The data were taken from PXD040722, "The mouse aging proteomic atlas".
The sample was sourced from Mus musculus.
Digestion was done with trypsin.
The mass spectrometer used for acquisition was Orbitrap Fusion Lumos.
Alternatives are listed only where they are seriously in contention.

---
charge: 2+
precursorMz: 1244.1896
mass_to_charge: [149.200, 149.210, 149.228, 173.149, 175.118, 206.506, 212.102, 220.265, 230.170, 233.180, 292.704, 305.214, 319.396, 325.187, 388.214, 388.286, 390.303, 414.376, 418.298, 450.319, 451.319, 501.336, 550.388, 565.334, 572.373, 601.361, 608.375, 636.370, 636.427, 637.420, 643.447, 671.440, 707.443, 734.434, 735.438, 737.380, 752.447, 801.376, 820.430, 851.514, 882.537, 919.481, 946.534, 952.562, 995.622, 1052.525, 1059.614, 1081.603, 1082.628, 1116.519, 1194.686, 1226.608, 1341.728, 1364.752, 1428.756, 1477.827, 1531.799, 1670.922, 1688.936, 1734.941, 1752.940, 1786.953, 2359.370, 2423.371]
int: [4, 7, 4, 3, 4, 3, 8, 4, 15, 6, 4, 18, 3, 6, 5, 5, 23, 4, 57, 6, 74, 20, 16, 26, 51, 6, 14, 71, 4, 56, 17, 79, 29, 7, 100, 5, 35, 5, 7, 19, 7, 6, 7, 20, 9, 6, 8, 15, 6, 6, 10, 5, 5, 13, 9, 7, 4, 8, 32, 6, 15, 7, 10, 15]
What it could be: {"(tmtpro)-LM(ox)AVPNLSM(ox)LETVDSVK(tmtpro)": "99%"}
Modifications: a TMTpro tag on the N-terminus, oxidation on M2, oxidation on M9 and a TMTpro tag on K17
Molecular formula: C96[13C]14H189N21[15N]4O34S2
Precursor error: +1.0 ppm
Cleavages seen: 15 of 16
Protein match: Pyridoxal phosphate homeostasis protein (Plpbp, Q9Z2Y8)
Protein positions: 105-121
Order taken from the database: P5-N6
Annotation: y1 +K(tmtpro) at 451.319, y2 +V at 550.388, y3 +S at 637.420, y4 +D at 752.447, y5 +V at 851.514, y6 +T at 952.562, y7 +E at 1081.603, y8 +L at 1194.686, y9 +M(ox) at 1341.728, y10 +S at 1428.756, y13 +PNL at 1752.940, b1 +(tmtpro)-L at 418.298, b2 +M(ox) at 565.334, b3 +A at 636.370, b4 +V at 735.438, b6 +PN at 946.534, b7 +L at 1059.614, y4-H2O at 734.434, y10-CH4SO at 1364.752, y13-CH4SO at 1688.936, b2-CH4SO at 501.336, b3-CH4SO at 572.373, b4-CH4SO at 671.440, b6-CH4SO at 882.537, b7-CH4SO at 995.622, b14-CH4SO at 1786.953, a1 at 390.303, a3 at 608.375, a4 at 707.443, internal PN at 212.102, internal PNL at 325.187, cleaved tag at 305.214